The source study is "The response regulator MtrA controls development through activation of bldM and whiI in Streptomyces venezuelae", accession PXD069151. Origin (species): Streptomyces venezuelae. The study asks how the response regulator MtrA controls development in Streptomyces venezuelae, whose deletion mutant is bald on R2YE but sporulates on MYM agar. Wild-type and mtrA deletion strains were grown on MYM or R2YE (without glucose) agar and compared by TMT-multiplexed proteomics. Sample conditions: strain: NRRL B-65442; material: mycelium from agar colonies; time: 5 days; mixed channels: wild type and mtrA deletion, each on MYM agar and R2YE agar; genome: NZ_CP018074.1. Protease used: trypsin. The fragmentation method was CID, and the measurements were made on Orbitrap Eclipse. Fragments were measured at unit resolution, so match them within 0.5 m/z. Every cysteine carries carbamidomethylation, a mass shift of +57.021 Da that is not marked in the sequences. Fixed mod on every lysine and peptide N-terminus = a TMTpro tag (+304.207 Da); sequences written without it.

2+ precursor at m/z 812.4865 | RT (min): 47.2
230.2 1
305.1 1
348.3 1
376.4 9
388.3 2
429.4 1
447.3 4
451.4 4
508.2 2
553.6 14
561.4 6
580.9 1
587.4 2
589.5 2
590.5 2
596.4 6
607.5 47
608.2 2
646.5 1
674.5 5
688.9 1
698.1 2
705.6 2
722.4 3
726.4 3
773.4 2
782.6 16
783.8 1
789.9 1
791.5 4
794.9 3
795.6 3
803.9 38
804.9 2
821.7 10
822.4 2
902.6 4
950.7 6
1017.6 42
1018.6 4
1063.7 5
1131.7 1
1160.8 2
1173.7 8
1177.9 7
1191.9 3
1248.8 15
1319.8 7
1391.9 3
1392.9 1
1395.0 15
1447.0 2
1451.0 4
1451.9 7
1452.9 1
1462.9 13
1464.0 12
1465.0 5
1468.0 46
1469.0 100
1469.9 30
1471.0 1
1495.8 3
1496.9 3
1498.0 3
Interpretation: AANIEVDRK
Confidence: 99%
Calculated monoisotopic mass: 1622.9601 Da | Mass error: -1.0 ppm | Share of listed intensity explained: 39% | Bond coverage: 8 of 8 | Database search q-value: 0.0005 | From protein: Large ribosomal subunit protein bL20 (rplT, A0A5P2DFC5) | Taxon: Streptomyces venezuelae | Residues the ladder does not order: none
Ions assigned: 607.5: y2, 1017.6: b7, 803.9: parent-H2O(2+), 1248.8: y8, 821.7: y4, 376.4: b1, 1173.7: b8, 1177.9: y7, 950.7: y5, 561.4: b3, 674.5: b4, 1063.7: y6, 451.4: y1, 1018.6: b7+i, 902.6: b6, 447.3: b2, 587.4: b8(2+), 429.4: b2-H2O, 348.3: a1